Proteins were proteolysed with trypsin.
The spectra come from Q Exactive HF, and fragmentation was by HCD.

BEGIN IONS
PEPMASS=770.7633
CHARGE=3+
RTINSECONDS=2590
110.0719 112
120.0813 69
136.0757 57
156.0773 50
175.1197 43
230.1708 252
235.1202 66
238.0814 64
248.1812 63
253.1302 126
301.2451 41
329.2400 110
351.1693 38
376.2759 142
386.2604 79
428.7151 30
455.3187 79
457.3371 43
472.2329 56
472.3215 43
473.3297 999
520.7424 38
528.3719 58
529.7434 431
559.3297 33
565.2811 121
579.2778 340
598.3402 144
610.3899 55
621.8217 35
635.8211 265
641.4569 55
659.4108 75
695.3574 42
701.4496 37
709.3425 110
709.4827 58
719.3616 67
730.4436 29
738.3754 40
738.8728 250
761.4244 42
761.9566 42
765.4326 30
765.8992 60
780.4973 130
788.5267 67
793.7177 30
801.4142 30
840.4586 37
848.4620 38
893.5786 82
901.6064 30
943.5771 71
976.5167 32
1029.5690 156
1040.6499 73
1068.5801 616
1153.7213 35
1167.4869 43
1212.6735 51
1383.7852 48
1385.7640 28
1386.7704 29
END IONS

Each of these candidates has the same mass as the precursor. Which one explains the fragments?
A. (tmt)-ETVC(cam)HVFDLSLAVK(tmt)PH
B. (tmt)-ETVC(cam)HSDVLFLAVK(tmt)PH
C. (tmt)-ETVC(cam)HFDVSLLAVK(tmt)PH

(tmt)-ETVC(cam)HSDVLFLAVK(tmt)PH, labeled B.

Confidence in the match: secure
Annotation: {"y1": 156.08, "y2": 253.13, "y3": 610.39, "y5": 780.50, "y6": 893.58, "y7": 1040.65, "y8": 1153.72, "b3": 559.33, "b4": 719.36, "b5 2+": 428.72, "b6 2+": 472.23, "b7 2+": 529.74, "b8 2+": 579.28, "b9 2+": 635.82, "b11 2+": 765.90, "b12 2+": 801.41, "b14 2+": 1029.57, "y2-H2O": 235.12, "b7-H2O 2+": 520.74, "int(AVK(tmt))": 528.37, "int(LAVK(tmt))": 641.46, "imm H": 110.07, "imm F": 120.08, "cleaved tag": 230.17}